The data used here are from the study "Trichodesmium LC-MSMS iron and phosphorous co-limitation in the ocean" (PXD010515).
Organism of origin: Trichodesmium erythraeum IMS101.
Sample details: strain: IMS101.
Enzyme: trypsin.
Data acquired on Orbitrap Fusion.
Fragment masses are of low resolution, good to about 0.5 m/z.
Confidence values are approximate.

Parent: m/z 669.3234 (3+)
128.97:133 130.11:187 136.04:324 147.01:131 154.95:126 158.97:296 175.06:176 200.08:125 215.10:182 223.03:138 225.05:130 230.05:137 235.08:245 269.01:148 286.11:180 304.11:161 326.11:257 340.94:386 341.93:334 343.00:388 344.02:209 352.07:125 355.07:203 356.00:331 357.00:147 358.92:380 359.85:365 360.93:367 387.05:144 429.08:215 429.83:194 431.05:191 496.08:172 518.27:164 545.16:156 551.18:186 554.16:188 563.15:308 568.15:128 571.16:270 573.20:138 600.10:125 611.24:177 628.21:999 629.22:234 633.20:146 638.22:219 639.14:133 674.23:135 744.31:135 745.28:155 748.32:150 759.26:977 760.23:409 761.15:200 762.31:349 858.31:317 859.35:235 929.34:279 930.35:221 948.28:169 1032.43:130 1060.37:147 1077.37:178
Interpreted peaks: 175.06 is y1, 343.00 is y3, 571.16 is y5, 286.11 is y5(2+), 628.21 is y6, 759.26 is y7, 858.31 is y8, 929.34 is y9, 235.08 is b2, 563.15 is b5, 762.31 is b7, 948.28 is b8, 1077.37 is b9, 326.11 is y3-NH3, 554.16 is y5-NH3, 611.24 is y6-NH3, 545.16 is b5-H2O, 744.31 is b7-H2O, 745.28 is b7-NH3, 136.04 is Imm-Y, 158.97 is Imm-W, 629.22 is y6 M+1, 760.23 is y7 M+1
Peptide: YAVTQAQWEAVMGNNPAR (0.99)
Precursor error: +0.4 ppm
Backbone bonds with an ion: 11 of 17
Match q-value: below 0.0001